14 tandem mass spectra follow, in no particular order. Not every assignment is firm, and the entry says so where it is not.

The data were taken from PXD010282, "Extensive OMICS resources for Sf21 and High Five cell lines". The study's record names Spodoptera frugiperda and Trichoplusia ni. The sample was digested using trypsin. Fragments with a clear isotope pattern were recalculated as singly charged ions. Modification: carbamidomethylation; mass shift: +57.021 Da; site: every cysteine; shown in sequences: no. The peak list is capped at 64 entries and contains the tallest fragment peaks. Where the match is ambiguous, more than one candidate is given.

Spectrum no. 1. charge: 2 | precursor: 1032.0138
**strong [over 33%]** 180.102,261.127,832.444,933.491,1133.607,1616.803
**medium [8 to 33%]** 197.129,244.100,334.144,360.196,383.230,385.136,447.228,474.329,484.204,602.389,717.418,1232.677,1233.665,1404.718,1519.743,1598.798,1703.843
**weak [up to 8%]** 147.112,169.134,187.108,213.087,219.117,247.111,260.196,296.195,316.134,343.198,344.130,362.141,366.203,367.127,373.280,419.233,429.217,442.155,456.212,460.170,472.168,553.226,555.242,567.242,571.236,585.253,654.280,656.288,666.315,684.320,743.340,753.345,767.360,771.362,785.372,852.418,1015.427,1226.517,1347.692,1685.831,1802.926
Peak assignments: nothing assigned
Best candidate: unidentified

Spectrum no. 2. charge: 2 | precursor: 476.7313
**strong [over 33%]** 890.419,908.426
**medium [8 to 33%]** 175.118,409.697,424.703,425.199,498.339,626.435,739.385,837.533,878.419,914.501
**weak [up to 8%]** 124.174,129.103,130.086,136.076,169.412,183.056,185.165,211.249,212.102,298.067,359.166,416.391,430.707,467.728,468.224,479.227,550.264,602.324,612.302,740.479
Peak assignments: nothing assigned
Best candidate: no reliable match

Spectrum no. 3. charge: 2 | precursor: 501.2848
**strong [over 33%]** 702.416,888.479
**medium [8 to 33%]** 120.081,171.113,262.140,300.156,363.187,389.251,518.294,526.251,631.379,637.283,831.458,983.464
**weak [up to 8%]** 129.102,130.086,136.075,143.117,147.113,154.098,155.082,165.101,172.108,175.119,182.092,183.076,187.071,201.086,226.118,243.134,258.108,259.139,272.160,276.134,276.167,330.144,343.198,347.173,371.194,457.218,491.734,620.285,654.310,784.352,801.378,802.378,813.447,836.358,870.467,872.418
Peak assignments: y9 888.479; y7 702.416; y6 631.379; y5 518.294; b3 300.156; y1 147.113; b4 371.194; int(DAA) 258.108; y1-H2O 129.102; y9-H2O 870.467; int(DA) 187.071; y1-NH3 130.086; y7-NH3(2+) 343.198; a3 272.160
Best candidate: LDAALKDGAK, medium

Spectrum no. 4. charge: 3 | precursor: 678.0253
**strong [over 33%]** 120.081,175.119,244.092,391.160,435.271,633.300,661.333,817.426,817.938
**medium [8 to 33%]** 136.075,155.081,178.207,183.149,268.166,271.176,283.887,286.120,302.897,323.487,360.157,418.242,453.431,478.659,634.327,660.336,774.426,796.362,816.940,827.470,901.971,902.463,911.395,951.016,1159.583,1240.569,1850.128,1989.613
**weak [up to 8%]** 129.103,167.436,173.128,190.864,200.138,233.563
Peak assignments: nothing assigned
Best candidate: none found

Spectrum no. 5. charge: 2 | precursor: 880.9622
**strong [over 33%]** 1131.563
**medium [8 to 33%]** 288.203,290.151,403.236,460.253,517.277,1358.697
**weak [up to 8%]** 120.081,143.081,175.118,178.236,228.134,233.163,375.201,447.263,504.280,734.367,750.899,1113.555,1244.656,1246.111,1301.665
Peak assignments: y9 1131.563; b11 1358.697; y3 403.236; y2 288.203; y4 517.277; y9-H2O 1113.555; y1 175.118; b10 1244.656
Best candidate: RQMTLLDLSWNDLR, low

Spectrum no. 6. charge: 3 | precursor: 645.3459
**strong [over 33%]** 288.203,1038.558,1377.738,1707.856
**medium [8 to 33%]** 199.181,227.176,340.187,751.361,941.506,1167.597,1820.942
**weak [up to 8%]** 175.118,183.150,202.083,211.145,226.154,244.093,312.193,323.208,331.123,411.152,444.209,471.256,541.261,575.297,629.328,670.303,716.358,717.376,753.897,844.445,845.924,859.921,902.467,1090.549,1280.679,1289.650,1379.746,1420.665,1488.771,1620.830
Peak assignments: nothing assigned
Best candidate: no confident match

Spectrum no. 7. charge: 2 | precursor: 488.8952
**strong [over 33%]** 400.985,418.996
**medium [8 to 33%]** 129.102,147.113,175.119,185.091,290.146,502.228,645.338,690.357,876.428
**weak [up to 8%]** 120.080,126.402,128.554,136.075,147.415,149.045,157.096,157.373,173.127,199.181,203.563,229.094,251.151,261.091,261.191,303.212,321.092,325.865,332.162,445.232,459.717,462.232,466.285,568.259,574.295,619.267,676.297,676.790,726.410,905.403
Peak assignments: nothing assigned
Best candidate: no confident match

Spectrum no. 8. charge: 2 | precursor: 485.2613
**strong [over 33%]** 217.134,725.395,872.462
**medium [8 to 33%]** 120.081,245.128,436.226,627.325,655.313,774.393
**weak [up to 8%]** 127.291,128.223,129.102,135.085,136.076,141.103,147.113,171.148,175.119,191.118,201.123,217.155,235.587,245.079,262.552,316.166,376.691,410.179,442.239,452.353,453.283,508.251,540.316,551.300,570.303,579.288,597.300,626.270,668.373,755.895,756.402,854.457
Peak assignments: nothing assigned
Best candidate: no confident match

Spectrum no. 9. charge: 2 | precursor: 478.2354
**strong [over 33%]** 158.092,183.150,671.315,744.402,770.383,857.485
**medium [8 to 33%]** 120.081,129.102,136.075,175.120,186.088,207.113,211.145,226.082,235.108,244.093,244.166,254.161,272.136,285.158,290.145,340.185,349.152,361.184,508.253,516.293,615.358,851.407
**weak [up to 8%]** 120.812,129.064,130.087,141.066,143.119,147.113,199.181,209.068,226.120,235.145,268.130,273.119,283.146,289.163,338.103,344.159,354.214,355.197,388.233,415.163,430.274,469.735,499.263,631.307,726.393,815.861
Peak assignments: nothing assigned
Best candidate: no peptide assigned

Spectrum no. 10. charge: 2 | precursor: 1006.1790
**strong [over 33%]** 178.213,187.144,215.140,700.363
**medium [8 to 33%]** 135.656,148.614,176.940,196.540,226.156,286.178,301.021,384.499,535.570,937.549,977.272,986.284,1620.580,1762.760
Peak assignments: nothing assigned
Best candidate: no peptide assigned

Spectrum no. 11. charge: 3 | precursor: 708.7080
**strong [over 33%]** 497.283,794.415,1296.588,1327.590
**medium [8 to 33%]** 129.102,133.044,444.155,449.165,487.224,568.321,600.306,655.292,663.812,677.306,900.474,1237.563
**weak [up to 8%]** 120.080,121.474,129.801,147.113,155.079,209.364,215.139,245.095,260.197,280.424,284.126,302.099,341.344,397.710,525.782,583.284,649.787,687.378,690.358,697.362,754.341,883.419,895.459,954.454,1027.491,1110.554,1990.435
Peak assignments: nothing assigned
Best candidate: unassigned

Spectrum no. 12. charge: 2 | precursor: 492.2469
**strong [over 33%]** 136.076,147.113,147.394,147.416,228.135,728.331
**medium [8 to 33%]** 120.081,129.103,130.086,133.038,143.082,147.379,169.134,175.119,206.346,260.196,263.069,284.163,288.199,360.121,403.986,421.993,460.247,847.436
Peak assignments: nothing assigned
Best candidate: unknown

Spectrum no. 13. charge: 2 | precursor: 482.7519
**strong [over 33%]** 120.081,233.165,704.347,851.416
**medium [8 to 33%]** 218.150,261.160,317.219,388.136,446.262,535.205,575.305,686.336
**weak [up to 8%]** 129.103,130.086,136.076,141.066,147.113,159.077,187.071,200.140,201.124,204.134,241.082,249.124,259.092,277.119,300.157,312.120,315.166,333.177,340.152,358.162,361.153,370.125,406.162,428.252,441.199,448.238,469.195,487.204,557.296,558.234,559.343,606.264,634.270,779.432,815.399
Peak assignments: y6 704.347; y7 851.416; a2 233.165; Imm-F 120.081; y5 575.305; b2 261.160; y6-H2O 686.336; y2 218.150; y4 446.262; int(EEE) 388.136; y3 317.219; int(FEEE) 535.205; int(EEE-H2O) 370.125; int(EE) 259.092; y1 147.113; int(FE) 277.119; y1-H2O 129.103; int(EEEV) 487.204; int(EE-H2O) 241.082; int(FE-CO) 249.124; int(FEE) 406.162; int(EEV) 358.162; y1-NH3 130.086; y5-H2O 557.296; y4-H2O 428.252; int(EEV-H2O) 340.152; y2-H2O 200.140; int(EVA) 300.157; y2-NH3 201.124
Best candidate: LFEEEVAK, high
Mods: none; Elemental formula: C44H69N9O15; From protein: Phospholipase A-2-activating protein (LOC113502317, A0A7E5WG13); Protein positions: 312-319; Protein's organism: Trichoplusia ni; Residues whose order the peaks leave open: none

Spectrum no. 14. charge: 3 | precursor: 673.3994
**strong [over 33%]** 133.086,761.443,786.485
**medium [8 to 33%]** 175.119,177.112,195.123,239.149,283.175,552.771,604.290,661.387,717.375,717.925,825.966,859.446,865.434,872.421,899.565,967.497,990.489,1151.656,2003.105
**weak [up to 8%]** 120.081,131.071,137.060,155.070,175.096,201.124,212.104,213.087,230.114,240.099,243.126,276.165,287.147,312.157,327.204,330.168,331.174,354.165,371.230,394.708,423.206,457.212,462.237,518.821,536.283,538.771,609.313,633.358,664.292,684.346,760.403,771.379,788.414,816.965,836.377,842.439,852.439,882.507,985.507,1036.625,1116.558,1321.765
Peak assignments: nothing assigned
Best candidate: unidentified